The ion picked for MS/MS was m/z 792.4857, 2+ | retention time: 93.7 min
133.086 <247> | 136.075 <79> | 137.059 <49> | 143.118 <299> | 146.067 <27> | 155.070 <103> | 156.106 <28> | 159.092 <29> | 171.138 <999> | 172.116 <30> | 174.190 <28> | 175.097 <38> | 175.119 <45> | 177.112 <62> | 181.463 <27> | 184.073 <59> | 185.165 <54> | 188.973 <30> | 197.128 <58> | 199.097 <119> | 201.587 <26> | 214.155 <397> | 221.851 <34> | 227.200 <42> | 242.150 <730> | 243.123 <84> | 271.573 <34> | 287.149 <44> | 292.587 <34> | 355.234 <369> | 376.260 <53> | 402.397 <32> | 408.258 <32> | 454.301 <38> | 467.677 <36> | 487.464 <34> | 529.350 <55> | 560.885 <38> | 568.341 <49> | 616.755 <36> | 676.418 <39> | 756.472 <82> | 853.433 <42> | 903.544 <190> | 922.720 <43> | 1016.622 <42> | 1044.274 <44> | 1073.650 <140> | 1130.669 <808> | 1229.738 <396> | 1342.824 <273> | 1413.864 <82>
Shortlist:
* (cam)-LALVGGIFNLAAVLR	very likely, 85%
Mods: carbamidomethylation on the N-terminus
Chemical formula: C74H126N20O18
Calculated mass: 1582.9559 Da
Error: +0.6 ppm
Share of listed intensity explained: 59%
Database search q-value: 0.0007
Order not shown by the fragments: N9-L10, A11-L14
Interpreted peaks:
m/z 175.119: y1
m/z 529.350: y5
m/z 756.472: y7
m/z 903.544: y8
m/z 1016.622: y9
m/z 1073.650: y10
m/z 1130.669: y11
m/z 1229.738: y12
m/z 1342.824: y13
m/z 1413.864: y14
m/z 242.150: b2
m/z 355.234: b3
m/z 454.301: b4
m/z 568.341: b6
m/z 143.118: a1
m/z 214.155: a2

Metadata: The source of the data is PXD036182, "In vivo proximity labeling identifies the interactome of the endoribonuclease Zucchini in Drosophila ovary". The sample analysed here came from Drosophila melanogaster. The sample: material: ovary; extract: streptavidin-enriched biotinylated peptides. The protease here was trypsin. The spectra come from Orbitrap Eclipse, and fragmentation was by HCD.